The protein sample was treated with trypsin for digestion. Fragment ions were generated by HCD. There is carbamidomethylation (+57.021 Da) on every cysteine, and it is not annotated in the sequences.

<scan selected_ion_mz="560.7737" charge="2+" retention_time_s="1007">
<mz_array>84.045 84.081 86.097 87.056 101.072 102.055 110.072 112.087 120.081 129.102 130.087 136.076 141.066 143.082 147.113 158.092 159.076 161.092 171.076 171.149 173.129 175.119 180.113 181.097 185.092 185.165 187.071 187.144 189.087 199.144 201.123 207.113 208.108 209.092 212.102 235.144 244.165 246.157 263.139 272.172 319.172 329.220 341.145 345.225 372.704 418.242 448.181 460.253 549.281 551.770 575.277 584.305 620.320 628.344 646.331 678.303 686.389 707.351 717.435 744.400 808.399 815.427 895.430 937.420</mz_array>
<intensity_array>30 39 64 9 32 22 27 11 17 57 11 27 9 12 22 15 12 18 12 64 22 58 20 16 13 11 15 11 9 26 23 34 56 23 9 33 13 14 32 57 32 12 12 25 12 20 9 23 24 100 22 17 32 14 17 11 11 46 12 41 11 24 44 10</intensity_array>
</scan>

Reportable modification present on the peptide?
No, none to report.

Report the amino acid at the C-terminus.
Arginine, R.

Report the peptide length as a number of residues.
Residues: 11.

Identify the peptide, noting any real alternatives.
1. QPSTSAMVGSR	0.99

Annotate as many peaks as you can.
551.770 = p-H2O(2+); 175.119 = y1; 208.108 = b2-H2O; 707.351 = y7; 895.430 = y9; 319.172 = y3; 620.320 = y6; 101.072 = a1; 84.045 = imm(Q-NH3); 549.281 = y5; 209.092 = b2-NH3; 418.242 = y4; 158.092 = y1-NH3; 112.087 = imm(R-NH3); 808.399 = y8

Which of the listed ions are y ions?
y1, y3, y4, y5, y6, y7, y8 and y9.

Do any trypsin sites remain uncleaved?
No missed sites.

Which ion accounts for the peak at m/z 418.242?
m/z 418.242 represents y4, namely the last 4 residues (VGSR), charge 1+.

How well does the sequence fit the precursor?
Error in ppm: -1.3 (calculated m/z 560.7744).